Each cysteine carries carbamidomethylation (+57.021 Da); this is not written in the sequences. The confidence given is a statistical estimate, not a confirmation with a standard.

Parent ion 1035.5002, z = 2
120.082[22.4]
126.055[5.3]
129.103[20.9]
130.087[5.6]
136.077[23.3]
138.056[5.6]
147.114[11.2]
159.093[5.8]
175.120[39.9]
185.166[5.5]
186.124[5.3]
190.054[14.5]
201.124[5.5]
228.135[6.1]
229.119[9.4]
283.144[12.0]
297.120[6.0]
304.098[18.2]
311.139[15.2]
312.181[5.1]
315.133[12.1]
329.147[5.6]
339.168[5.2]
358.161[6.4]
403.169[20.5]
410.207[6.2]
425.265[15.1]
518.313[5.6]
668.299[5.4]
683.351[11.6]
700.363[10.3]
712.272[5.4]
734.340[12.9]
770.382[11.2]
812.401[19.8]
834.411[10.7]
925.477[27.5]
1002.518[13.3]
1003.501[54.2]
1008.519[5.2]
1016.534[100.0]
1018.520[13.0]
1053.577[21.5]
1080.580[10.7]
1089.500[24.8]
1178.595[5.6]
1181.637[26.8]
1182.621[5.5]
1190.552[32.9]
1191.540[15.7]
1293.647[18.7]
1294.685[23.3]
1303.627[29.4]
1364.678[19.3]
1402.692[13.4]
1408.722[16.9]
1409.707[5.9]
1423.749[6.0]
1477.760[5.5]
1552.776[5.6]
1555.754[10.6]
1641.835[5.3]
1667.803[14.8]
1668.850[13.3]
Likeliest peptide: [+42.0106]-M[+15.9949]NVDEEIQKLEEEIHR (99%)
Modifications: acetylation on the N-terminus and oxidation on M1
Chemical formula: C86H140N24O33S
Intensity explained: 32%
Backbone bonds with an ion: 12 of 15
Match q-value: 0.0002
Residues the ladder does not order: D4-E5, E6-I7
Peak identities: 175.12 is y(1), 190.05 is b(1), 304.10 is b(2), 312.18 is y(2), 329.15 is NVD internal, 339.17 is b(3)-CH4SO, 403.17 is b(3), 425.27 is y(3), 683.35 is y(5), 812.40 is y(6), 834.41 is y(13)²⁺, 925.48 is y(7), 1003.50 is parent-CH4SO²⁺, 1053.58 is y(8), 1181.64 is y(9), 1423.75 is y(11)

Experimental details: The sample was prepared from Arabidopsis thaliana. Recorded for this sample: strain: Col-0; genotype: wild type; material: seedlings (cotyledons); treatment: lincomycin; time: 6 days after sowing; extract: soluble protein fraction. Protease for the digest: trypsin. Which instrument? Q Exactive.